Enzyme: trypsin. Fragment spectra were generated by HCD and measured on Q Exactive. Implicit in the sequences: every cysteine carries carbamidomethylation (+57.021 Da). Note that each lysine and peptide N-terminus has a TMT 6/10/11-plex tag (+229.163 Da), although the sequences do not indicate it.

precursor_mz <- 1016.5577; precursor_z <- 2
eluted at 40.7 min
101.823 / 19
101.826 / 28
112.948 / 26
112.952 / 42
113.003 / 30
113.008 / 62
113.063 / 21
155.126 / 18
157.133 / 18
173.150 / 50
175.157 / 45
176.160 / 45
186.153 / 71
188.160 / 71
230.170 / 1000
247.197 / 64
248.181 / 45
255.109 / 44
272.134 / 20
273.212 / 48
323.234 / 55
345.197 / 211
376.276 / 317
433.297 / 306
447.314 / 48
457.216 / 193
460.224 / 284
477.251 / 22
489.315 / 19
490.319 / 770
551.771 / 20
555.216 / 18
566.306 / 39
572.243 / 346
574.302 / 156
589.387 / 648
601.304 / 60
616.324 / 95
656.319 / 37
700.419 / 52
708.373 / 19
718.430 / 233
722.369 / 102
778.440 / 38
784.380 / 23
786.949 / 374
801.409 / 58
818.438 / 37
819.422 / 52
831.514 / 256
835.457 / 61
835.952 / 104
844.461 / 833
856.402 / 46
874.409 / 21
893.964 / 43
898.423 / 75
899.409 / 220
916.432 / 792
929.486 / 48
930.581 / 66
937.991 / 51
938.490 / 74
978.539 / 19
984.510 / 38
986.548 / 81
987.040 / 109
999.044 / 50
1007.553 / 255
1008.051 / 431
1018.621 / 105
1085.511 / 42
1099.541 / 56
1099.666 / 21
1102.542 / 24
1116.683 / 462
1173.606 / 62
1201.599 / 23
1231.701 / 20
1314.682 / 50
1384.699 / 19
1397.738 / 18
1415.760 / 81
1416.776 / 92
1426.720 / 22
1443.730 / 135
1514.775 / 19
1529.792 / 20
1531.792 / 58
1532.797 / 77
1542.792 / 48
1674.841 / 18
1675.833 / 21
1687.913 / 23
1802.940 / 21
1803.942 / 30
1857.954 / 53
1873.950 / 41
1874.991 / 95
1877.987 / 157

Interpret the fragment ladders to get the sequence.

For the precursor at m/z 1016.5577 in charge state 2+, the neutral mass is 2031.101 Da.

y ions read from the C-terminal end; the starting point is water plus a proton (19.018):
y1 376.276: +357.258 = K(+229.16)
y2 433.297: +57.021 = G
y3 490.319: +57.022 = G
y4 589.387: +99.068 = V
y5 718.430: +129.043 = E
y6 831.514: +113.084 = L/I
y7 930.581: +99.067 = V
y9 1116.683: +186.102 = a gap, perhaps S + V
y10 1231.701: +115.018 = D
y ion 1687.913: +456.212 = a gap (residues unknown)
Going from the last y ion to the whole peptide (MH+): 344.20 = D with the terminal +229.16

b ladder from the N-terminus, baseline proton = 1.007:
b1 345.197: +344.190 = D with the terminal +229.16
b2 460.224: +115.027 = D
b3 616.324: +156.100 = R
b5 801.409: +185.085 = a gap, perhaps A + N, or G + Q
b6 916.432: +115.023 = D
b8 1102.542: +186.110 = a gap, perhaps S + V
b9 1201.599: +99.057 = V
b10 1314.682: +113.083 = L/I
b11 1443.730: +129.048 = E
b12 1542.792: +99.062 = V
Beyond the last b ion, up to the whole peptide (MH+, less water): 471.31 = a gap, perhaps K(+229.16) + N

What the steps support is DDR<185.085>D<186.110>VLEVGGK; they leave the rest open. L stands for leucine or isoleucine, which have the same mass.

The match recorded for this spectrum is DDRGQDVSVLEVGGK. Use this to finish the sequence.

Gap 185.085 -> GQ (185.080)
Gap 186.110 -> VS (186.100)
Calculated mass 2031.100 Da; observed 2031.101 Da.

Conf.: 99%
Ions assigned:
whole tag: 230.17
y14(2+): 844.46
b6: 916.43
y3: 490.32
y4: 589.39
y9: 1116.68
precursor-NH3(2+): 1008.05
y13(2+): 786.95
y1: 376.28
y2: 433.30
b2: 460.22
y6: 831.51
precursor-H2O(2+): 1007.55
y5: 718.43
b6-NH3: 899.41
b1: 345.20
internal-DRGQ: 457.22
b11: 1443.73
y14-NH3(2+): 835.95
b11(2+): 722.37
b3: 616.32
b6-H2O: 898.42
y7: 930.58
a9: 1173.61
y14-H2O(2+): 835.46
b9(2+): 601.30
b5: 801.41
y5-H2O: 700.42
b10: 1314.68
b12: 1542.79
b8-NH3: 1085.51
y13-NH3(2+): 778.44
b4-NH3: 656.32
b8: 1102.54
b5-NH3: 784.38
y14: 1687.91
b9: 1201.60
y10: 1231.70
internal-DR: 272.13
b8(2+): 551.77